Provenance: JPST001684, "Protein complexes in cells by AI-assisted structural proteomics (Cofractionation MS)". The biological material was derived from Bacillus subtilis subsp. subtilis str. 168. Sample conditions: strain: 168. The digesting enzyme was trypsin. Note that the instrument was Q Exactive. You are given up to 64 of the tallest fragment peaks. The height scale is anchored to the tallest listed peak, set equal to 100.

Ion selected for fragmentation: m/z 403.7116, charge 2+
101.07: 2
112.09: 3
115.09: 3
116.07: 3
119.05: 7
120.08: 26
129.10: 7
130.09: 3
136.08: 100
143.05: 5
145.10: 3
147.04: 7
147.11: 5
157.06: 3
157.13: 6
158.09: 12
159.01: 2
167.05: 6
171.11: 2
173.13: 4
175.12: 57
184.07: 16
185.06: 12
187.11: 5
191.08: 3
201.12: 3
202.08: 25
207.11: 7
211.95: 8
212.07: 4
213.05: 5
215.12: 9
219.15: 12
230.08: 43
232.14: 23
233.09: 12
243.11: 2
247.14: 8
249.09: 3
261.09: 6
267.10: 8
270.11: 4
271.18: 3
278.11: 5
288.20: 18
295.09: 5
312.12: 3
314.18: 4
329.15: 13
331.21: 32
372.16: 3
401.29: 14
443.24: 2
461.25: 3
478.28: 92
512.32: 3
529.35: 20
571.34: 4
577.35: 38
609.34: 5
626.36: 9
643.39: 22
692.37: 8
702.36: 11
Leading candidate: NDVFVGR
Posterior probability: 0.99
PTMs: none
Molecular formula: C35H55N11O11
Calculated monoisotopic mass: 805.4083 Da
Precursor mass error: +0.5 ppm
Explained intensity: 52%
Bond coverage: 6 of 6
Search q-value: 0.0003
Organism: Bacillus subtilis
Observed mass: 805.409 Da
Order not shown by the fragments: none
Marked peaks:
101.07: 2 ?
112.09: 3 imm(R-NH3)
115.09: 3 ?
116.07: 3 ?
119.05: 7 ?
120.08: 26 imm(F)
129.10: 7 ?
130.09: 3 ?
136.08: 100 ?
143.05: 5 ?
145.10: 3 ?
147.04: 7 ?
147.11: 5 ?
157.06: 3 ?
157.13: 6 ?
158.09: 12 y1-NH3
159.01: 2 ?
167.05: 6 ?
171.11: 2 ?
173.13: 4 ?
175.12: 57 y1
184.07: 16 ?
185.06: 12 ?
187.11: 5 ?
191.08: 3 ?
201.12: 3 ?
202.08: 25 a2
207.11: 7 ?
211.95: 8 ?
212.07: 4 b2-H2O
213.05: 5 b2-NH3
215.12: 9 y2-NH3
219.15: 12 VF-CO internal
230.08: 43 b2
232.14: 23 y2
233.09: 12 ?
243.11: 2 ?
247.14: 8 VF internal
249.09: 3 ?
261.09: 6 ?
267.10: 8 ?
270.11: 4 ?
271.18: 3 ?
278.11: 5 ?
288.20: 18 ?
295.09: 5 ?
312.12: 3 b3-NH3
314.18: 4 y3-NH3
329.15: 13 b3
331.21: 32 y3
372.16: 3 ?
401.29: 14 ?
443.24: 2 ?
461.25: 3 y4-NH3
478.28: 92 y4
512.32: 3 ?
529.35: 20 ?
571.34: 4 ?
577.35: 38 y5
609.34: 5 ?
626.36: 9 ?
643.39: 22 ?
692.37: 8 y6
702.36: 11 ?